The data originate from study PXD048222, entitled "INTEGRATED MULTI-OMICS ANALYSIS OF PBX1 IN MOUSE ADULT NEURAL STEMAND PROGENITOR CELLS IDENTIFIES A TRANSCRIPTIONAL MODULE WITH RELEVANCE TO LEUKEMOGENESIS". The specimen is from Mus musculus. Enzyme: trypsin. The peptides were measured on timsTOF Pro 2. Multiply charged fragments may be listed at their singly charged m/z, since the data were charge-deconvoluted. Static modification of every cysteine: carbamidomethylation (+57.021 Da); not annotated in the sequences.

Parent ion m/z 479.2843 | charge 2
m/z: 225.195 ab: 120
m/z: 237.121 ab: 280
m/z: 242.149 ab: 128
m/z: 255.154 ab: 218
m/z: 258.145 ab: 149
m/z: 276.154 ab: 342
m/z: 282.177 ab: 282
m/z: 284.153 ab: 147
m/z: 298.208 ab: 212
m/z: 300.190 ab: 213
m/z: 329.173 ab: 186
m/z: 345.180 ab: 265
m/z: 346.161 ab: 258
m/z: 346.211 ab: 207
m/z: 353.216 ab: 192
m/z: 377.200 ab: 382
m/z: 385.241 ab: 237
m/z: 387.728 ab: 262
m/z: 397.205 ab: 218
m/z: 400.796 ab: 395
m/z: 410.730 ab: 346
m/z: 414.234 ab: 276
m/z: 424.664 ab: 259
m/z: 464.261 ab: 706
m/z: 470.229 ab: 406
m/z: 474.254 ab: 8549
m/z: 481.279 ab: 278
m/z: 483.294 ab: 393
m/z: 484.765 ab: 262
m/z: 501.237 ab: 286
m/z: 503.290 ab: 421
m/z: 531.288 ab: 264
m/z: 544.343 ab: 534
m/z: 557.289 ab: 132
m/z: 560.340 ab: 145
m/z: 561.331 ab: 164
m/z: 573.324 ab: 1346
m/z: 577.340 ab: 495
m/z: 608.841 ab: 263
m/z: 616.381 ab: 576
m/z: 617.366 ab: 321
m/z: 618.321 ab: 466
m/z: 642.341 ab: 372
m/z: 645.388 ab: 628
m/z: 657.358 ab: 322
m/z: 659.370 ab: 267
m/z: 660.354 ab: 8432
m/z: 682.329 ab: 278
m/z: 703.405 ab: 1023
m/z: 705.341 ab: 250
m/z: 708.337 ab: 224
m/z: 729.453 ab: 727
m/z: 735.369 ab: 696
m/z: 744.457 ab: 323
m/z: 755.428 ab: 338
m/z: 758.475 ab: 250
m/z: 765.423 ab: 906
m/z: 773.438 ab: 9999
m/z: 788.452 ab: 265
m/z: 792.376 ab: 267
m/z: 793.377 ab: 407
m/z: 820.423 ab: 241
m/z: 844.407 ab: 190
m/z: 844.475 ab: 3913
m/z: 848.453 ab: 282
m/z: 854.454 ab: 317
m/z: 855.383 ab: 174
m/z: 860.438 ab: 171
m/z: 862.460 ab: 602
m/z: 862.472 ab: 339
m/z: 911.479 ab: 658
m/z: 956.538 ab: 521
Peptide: LALSVPTEK, probability 99%
Mass error: -0.2 ppm; Matched intensity: 63%; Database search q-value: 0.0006; From protein: Uveal autoantigen with coiled-coil domains and ankyrin repeats (Uaca, Q8CGB3); Species: Mus musculus; Order not fixed by the main ion series: E8-K9
Peak labels: 276.15 is y2 +EK | 377.20 is y3 +T | 474.25 is y4 +P | 573.32 is y5 +V | 660.35 is y6 +S | 773.44 is y7 +L | 844.48 is y8 +A | 298.21 is b3 +LAL | 385.24 is b4 +S | 258.15 is y2-H2O | 642.34 is y6-H2O | 755.43 is y7-H2O | 300.19 is int LSV